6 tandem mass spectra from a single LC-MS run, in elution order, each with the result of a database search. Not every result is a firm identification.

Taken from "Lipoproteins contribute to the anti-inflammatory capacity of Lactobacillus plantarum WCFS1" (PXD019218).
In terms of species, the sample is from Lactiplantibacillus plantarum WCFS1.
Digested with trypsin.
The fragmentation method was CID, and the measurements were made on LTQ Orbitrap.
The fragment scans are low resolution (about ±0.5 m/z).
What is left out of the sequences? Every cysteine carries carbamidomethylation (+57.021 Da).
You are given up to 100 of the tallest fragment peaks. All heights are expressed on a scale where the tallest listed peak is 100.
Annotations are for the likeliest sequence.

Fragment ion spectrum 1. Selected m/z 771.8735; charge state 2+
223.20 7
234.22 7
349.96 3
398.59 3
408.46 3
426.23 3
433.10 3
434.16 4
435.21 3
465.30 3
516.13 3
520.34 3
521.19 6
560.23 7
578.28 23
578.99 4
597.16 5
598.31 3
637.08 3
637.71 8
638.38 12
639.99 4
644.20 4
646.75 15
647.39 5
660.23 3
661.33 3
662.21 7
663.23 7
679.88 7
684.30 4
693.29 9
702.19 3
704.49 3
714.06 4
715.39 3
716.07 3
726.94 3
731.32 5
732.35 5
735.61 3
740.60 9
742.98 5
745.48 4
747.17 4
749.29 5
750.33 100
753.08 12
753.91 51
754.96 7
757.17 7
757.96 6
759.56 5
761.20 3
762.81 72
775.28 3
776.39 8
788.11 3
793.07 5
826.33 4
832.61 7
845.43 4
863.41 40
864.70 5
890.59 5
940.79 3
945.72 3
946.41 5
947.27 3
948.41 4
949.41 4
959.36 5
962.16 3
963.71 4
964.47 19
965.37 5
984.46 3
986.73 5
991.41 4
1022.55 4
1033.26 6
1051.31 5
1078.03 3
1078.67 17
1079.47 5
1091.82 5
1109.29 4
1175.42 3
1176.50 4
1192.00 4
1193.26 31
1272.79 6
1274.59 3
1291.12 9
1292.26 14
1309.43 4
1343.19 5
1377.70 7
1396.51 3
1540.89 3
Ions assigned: 234.22 y2; 434.16 y4; 465.30 b4; 521.19 y5; 560.23 y6-H2O; 578.28 y6; 637.71 y13-H2O++; 646.75 y13++; 662.21 b6-H2O; 663.23 b6-NH3; 693.29 y7; 732.35 y8-H2O; 750.33 y8; 762.81 precursor-H2O++; 775.28 b7-H2O; 776.39 b7-NH3; 845.43 y9-H2O; 863.41 y9; 946.41 y10-H2O; 947.27 y10-H2O iso1; 948.41 b9-NH3; 964.47 y10; 1022.55 b10; 1078.67 y11; 1175.42 y12-H2O; 1176.50 y12-NH3; 1274.59 y13-H2O; 1396.51 b14
Candidate sequences:
- SYVN(deam)NTLGN(deam)GSTVSK (strong)
Calculated mass: 1541.7209 Da
Bond coverage: 11 of 14
Residues whose order the peaks leave open: S1-Y2, V3-N4, T12-V13

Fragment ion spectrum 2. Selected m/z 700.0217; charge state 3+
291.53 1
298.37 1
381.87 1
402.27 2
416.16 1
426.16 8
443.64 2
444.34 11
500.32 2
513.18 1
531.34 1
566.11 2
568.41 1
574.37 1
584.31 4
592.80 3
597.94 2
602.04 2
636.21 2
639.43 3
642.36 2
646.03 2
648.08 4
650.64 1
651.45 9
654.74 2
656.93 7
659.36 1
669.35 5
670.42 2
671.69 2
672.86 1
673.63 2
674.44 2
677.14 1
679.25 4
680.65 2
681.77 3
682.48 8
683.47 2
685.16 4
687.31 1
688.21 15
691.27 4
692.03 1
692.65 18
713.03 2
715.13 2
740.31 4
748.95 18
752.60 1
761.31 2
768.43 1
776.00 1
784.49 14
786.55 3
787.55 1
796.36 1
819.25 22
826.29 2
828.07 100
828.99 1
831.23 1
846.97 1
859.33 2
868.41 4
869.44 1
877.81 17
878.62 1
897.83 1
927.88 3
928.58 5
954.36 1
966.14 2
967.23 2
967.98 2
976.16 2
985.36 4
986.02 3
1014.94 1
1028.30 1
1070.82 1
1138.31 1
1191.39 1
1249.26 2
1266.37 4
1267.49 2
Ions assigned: 444.34 b5; 592.80 y11++; 656.93 y12++; 669.35 b14++; 692.65 y13++; 713.03 b15++; 748.95 y14++; 784.49 y15++; 786.55 b9; 787.55 b9 iso1; 819.25 y16-H2O++; 828.07 y16++; 877.81 y17++
Candidate sequences:
- AGDTVSAIAQAHNTSVS(fo)AIEK (moderate)
- AGDTVSAIAQAHNTS(fo)VSAIEK (very weak)
These differ only in where the modification sits.

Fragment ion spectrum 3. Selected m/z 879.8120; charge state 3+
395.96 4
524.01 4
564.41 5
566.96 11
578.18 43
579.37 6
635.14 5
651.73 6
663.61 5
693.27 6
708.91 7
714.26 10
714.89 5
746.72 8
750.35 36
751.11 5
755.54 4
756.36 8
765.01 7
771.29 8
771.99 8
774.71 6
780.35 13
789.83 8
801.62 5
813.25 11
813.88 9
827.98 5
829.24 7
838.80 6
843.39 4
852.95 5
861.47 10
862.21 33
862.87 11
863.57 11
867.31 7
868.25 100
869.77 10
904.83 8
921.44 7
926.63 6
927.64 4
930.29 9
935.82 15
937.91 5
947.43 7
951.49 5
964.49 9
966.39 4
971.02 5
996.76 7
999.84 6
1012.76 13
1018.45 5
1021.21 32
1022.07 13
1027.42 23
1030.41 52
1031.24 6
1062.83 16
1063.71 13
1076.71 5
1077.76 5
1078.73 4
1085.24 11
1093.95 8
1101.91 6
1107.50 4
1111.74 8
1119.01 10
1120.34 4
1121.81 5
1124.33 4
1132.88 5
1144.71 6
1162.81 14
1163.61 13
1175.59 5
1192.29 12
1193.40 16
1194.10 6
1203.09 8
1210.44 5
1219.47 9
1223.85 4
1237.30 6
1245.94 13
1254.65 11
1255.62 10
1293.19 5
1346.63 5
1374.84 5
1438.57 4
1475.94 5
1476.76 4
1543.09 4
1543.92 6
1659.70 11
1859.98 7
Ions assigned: 578.18 y6; 579.37 y6 iso1; 693.27 y7; 714.26 b13-H2O++ or b13-NH3++; 750.35 y8; 780.35 b14++; 863.57 y9; 935.82 b17-H2O++ or b17-NH3++; 947.43 y10-NH3; 964.49 y10; 971.02 y18++; 1027.42 y19++; 1030.41 b19++; 1062.83 y20++; 1162.81 y22++; 1193.40 y12; 1219.47 y23++
Candidate sequences:
- QALSLAINRKSYVN(deam)NTLGN(deam)GSTVSK (very weak)
- QALSLAINRKSYVNNTLGN(deam)GSTVSK as its M+1 isotope (very weak)
- QALSLAIN(deam)RKSYVNNTLGN(deam)GSTVSK (very weak)
- Q(deam)ALSLAINRKSYVNNTLGN(deam)GSTVSK (very weak)

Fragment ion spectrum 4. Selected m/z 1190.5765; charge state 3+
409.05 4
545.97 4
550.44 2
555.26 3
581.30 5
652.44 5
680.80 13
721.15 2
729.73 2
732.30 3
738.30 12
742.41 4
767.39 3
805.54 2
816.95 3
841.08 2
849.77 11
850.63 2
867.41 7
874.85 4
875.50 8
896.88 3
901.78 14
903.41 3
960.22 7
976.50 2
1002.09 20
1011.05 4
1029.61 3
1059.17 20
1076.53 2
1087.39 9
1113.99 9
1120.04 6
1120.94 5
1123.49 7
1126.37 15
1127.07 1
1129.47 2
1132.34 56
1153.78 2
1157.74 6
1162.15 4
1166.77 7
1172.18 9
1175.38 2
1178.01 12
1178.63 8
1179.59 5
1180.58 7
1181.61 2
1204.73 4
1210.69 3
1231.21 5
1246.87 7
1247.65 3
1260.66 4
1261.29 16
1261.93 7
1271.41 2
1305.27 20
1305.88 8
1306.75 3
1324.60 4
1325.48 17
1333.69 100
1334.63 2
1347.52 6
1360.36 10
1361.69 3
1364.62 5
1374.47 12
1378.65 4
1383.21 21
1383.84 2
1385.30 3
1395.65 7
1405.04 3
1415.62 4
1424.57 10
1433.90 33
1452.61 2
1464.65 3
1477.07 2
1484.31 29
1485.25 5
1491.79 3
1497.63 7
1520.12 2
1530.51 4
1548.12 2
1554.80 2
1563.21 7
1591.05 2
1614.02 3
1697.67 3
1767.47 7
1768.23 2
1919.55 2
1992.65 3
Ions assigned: 652.44 y11++; 680.80 y12++; 738.30 y13++; 742.41 y6-H2O; 901.78 y15++; 903.41 b10; 1059.17 y18++; 1076.53 y9; 1087.39 y19++; 1113.99 y20-H2O++; 1126.37 y32-H2O+++; 1132.34 y32+++; 1210.69 b13; 1305.27 y23++; 1324.60 b14; 1333.69 y24++; 1374.47 y25-H2O++ or y25-NH3++; 1378.65 b15-NH3; 1383.21 y25++; 1395.65 b15; 1433.90 y26++ or b29++; 1452.61 b16; 1484.31 y27++; 1497.63 b30++; 1548.12 b31++; 1563.21 y29++; 1614.02 y30++
Candidate sequences:
- SSPATSATTVGSYNAGDTVYYN(deam)GKVTTNGQTWLR as its M+1 isotope (strong)
Calculated mass: 3567.6754 Da
Bond coverage: 18 of 33
Residues whose order the peaks leave open: P3-A4, S6-A7, S12-Y13, D17-V19, K24-V25, T26-Q30, W32-R34

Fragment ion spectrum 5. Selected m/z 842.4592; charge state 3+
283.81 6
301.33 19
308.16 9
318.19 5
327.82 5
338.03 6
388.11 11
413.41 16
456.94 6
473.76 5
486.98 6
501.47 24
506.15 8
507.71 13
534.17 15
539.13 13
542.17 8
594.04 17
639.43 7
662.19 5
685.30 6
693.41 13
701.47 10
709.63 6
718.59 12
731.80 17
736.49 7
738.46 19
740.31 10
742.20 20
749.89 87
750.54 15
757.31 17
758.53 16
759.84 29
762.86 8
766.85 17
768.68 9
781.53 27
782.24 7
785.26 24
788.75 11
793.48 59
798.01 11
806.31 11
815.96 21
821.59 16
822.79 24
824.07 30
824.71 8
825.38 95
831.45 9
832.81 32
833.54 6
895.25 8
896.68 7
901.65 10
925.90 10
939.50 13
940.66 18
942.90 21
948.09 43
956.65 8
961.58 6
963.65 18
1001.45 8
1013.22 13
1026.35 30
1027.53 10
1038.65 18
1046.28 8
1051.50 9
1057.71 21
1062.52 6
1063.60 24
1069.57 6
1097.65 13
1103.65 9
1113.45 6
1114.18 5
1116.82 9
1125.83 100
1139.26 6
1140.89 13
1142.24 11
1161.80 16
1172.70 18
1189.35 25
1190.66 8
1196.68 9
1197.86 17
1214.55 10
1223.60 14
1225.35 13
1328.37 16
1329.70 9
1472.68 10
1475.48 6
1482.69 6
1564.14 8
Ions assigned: 301.33 b2; 413.41 y8++; 501.47 y5; 507.71 b9++; 693.41 b13++; 701.47 b6; 709.63 y21+++; 749.89 b14++; 757.31 y15++; 793.48 b15++; 825.38 y8; 940.66 y9; 956.65 b18++; 961.58 y19-H2O++; 1013.22 b19++; 1063.60 y21++; 1069.57 b20++; 1113.45 y22++; 1125.83 b21++ or b10-NH3; 1140.89 y11; 1161.80 b22++; 1196.68 b11-NH3; 1197.86 y12
Candidate sequences:
- YHVSVDKIAEAN(deam)GLSN(deam)PNLIIAGK (weak)

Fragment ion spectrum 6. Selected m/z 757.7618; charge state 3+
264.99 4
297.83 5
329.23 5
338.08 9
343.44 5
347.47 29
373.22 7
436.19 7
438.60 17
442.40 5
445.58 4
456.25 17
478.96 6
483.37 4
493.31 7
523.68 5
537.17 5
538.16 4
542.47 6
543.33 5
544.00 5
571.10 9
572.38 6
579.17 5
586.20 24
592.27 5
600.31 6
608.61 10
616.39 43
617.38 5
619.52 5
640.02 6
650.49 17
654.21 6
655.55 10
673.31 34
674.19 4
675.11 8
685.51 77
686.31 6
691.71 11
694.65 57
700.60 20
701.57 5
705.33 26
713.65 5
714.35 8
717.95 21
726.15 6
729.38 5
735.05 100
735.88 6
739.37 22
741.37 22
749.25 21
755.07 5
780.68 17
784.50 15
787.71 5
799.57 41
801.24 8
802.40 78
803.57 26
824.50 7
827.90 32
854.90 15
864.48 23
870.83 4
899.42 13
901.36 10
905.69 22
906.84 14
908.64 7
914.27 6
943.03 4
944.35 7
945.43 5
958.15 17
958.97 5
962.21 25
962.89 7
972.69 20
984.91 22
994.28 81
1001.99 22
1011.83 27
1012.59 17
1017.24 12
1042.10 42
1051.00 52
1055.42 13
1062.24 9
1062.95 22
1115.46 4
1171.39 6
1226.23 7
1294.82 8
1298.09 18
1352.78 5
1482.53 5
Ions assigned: 329.23 y3-H2O; 456.25 b5; 586.20 b12++ or a7; 608.61 y12++; 616.39 y6; 617.38 y6 iso1; 673.31 y7; 674.19 y7 iso1; 685.51 b14++; 700.60 y14++; 714.35 a8; 735.05 b15++; 784.50 y8-H2O; 799.57 b16++; 802.40 y8; 803.57 y8 iso1; 827.90 b17++; 864.48 y17++; 901.36 y9; 972.69 y10; 994.28 y20++; 1011.83 b21++; 1051.00 y21++; 1055.42 b11; 1062.95 b22++
Candidate sequences:
- AVIATSAQEAIDKAVEGGVLVTK as its M+1 isotope (strong)
- AVIATSAQ(deam)EAIDKAVEGGVLVTK (very weak)
The 1 Da shift has two readings: isotope or deamidation.
Calculated mass: 2269.2529 Da
Bond coverage: 13 of 22
Residues whose order the peaks leave open: A1-V2, A4-T5, A7-E9, A10-I11, D12-K13, G18-V21